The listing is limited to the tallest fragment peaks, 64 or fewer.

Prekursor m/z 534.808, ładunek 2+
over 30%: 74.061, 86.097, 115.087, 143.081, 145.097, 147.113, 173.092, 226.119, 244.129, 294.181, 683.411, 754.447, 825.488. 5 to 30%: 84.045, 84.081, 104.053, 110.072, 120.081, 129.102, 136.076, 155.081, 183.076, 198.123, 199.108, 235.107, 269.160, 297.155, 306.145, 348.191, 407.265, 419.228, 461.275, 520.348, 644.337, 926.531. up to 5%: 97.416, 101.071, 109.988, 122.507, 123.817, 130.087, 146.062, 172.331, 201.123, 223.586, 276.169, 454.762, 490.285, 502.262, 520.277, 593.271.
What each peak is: y1+ +K (147.113); y2+ +F (294.181); y3+ +I (407.265); y4+ +L (520.348); y5+ +Y (683.411); y6+ +A (754.447); y7+ +A (825.488); y8+ +T (926.531); b2+ +AA (143.081); b3+ +T (244.129); y1-H2O+ (129.102); y1-NH3+ (130.087); y2-H2O+ (276.169); y8-H2O++ (454.762); y9-H2O++ (490.285); b3-H2O+ (226.119); b4-H2O+ (297.155); b7-H2O+ (644.337); a2+ (115.087); AT-CO internal (145.097); AT-H2O internal (155.081); AT internal (173.092); AY internal (235.107); AAY internal (306.145); AYL internal (348.191); AAYL internal (419.228); AYLI internal (461.275); Imm-T (74.061); Imm-K-NH3 (84.081); Imm-L/I (86.097); Imm-F (120.081); Imm-Y (136.076)
Candidates, best first:
1. AATAAYLIFK: 0.99
Mods: none
Formula: C52H81N11O13
Calculated monoisotopic mass: 1067.6015 Da
Source protein: DNA topoisomerase 1 (topoI, A0A060HQD6)
Neutral mass: 1067.601 Da
Order not fixed by the main ion series: none

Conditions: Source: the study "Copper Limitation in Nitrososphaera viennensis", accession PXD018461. The analysed material came from Nitrososphaera viennensis EN76. The proteins had been digested by trypsin. Mass spectrometer: Q Exactive Plus. Fragment peaks have been charge-reduced to 1+ wherever their charge could be determined.